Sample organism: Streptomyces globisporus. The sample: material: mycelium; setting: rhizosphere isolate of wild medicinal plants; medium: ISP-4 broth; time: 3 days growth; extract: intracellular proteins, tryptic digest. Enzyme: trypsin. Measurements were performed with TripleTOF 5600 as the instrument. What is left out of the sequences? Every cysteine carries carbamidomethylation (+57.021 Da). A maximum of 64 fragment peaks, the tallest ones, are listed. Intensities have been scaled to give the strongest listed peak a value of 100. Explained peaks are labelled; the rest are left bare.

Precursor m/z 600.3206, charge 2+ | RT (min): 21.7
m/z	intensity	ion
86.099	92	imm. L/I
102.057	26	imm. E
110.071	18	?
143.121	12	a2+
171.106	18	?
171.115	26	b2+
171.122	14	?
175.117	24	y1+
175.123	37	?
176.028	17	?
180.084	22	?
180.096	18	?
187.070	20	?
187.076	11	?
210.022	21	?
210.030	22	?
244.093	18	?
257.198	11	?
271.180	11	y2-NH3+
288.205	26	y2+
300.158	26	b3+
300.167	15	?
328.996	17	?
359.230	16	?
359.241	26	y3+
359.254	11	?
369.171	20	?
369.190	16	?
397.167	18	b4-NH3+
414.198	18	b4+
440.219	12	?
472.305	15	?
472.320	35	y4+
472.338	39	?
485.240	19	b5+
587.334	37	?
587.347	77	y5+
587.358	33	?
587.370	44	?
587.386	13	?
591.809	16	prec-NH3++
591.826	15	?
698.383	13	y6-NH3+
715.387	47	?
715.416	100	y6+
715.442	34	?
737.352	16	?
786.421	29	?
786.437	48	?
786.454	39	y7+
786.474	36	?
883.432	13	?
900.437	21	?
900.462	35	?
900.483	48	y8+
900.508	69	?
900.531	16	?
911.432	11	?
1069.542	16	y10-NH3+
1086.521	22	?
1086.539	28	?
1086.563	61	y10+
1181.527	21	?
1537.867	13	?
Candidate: LGENAQDLALR
Confidence: near certain
Modified residues: none
Mass error: -3.3 ppm
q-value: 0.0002